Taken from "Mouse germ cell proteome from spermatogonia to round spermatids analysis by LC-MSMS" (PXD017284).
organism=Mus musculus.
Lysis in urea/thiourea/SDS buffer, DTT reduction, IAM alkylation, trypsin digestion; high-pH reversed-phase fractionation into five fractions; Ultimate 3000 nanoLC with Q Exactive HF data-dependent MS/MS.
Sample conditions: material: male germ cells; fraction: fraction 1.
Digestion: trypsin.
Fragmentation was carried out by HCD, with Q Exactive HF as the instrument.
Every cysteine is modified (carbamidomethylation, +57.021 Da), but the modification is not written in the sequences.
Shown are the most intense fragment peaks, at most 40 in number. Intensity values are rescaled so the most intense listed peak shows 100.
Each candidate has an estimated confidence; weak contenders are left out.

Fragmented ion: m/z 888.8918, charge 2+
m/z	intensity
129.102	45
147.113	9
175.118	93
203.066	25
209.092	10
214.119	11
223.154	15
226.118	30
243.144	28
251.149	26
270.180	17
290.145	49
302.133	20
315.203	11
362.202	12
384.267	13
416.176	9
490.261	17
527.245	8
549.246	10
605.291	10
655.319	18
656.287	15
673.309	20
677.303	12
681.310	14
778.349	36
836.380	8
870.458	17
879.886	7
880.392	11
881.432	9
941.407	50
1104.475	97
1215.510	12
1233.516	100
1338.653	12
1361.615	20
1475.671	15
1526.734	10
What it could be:
- SDVNKEYYTQNMER	99%
Modifications: none | Calculated mass: 1775.7785 Da | Precursor error: -5.3 ppm | Stretches of unproven order: S1-D2, N11-E13
What each peak is:
175.12,y(1)
203.07,b(2)
214.12,VN internal
243.14,NK internal
302.13,b(3)
416.18,b(4)
527.25,b(5)-17
549.25,y(4)
656.29,b(6)-17
673.31,b(6)
677.30,y(5)
681.31,y(10)^2+
778.35,y(6)
836.38,b(7)
879.89,precursor-18^2+
880.39,precursor-18^2+ 13C
941.41,y(7)
1104.48,y(8)
1215.51,y(9)-18
1233.52,y(9)
1361.62,y(10)